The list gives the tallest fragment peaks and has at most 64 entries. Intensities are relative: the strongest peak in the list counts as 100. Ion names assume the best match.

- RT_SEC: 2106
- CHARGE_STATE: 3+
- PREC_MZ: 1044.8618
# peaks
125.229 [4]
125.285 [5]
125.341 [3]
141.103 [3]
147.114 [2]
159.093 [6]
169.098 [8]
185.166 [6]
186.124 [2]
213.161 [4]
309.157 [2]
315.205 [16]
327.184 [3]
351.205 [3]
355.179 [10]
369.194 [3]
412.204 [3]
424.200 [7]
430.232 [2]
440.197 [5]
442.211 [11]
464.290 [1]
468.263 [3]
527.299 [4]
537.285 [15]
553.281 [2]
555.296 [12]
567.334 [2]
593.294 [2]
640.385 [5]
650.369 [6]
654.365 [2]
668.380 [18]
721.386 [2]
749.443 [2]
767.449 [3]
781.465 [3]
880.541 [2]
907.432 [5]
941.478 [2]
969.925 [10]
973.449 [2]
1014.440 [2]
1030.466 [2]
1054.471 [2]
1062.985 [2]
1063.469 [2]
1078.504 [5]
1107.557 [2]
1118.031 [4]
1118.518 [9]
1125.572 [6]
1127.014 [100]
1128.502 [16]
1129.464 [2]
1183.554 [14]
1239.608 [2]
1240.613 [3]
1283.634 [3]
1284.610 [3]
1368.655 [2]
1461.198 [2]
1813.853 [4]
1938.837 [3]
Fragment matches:
| m/z | ion |
|---|---|
| 147.114 | y1 +K |
| 315.205 | y3 +PA |
| 430.232 | y4 +D |
| 593.294 | y5 +Y |
| 721.386 | y6 +K |
| 941.478 | y8 +GY |
| 1125.572 | y10 +PS |
| 1239.608 | y11 +N |
| 1368.655 | y12 +E |
| 1813.853 | y16 |
| 907.432 | y16²⁺ |
| 1078.504 | y19²⁺ +PNM |
| 1127.014 | y20²⁺ +P |
| 1183.554 | y21²⁺ +L |
| 1283.634 | y23²⁺ +SI |
| 213.161 | b2 +IV |
| 567.334 | b5 +PAW |
| 654.365 | b6 +S |
| 767.449 | b7 +I |
| 880.541 | b8 +L |
| 1107.557 | y10-H2O |
| 1118.031 | y20-H2O²⁺ |
| 1118.518 | y20-NH3²⁺ |
| 749.443 | b7-H2O |
| 185.166 | a2 |
| 141.103 | int PA-CO |
| 169.098 | int PA |
| 309.157 | int PPN |
| 355.179 | int PAW |
| 440.197 | int PPNM |
| 442.211 | int PAWS |
| 555.296 | int PAWSI |
| 668.380 | int PAWSIL |
| 159.093 | immonium W |
| 1240.613 | y11 M+1 |
Best candidate: IVPAWSILPPNMPGYQENPSGYKYDPAK (confidence 99%)
Formula: C146H214N34O41S
Precursor mass error: +6.7 ppm
Share of listed intensity explained: 70%
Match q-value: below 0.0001
From protein: Heme-binding protein A (DEACI_2838, A0A8S0Y3K4)
Measured neutral mass: 3131.564 Da

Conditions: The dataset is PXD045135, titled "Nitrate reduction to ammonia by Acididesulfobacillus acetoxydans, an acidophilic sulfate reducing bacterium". The material is from Acididesulfobacillus acetoxydans. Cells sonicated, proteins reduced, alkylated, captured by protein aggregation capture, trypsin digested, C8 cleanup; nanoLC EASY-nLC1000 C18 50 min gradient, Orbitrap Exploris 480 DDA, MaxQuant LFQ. Conditions of this sample: strain: DSM 29876; material: cells; medium: anoxic basal medium with glycerol and yeast extract; time: mid-exponential phase; treatment: sulfate as electron acceptor (20 mM sulfate). Protein digestion was performed with trypsin. Data were collected with HCD fragmentation on Orbitrap Exploris 480.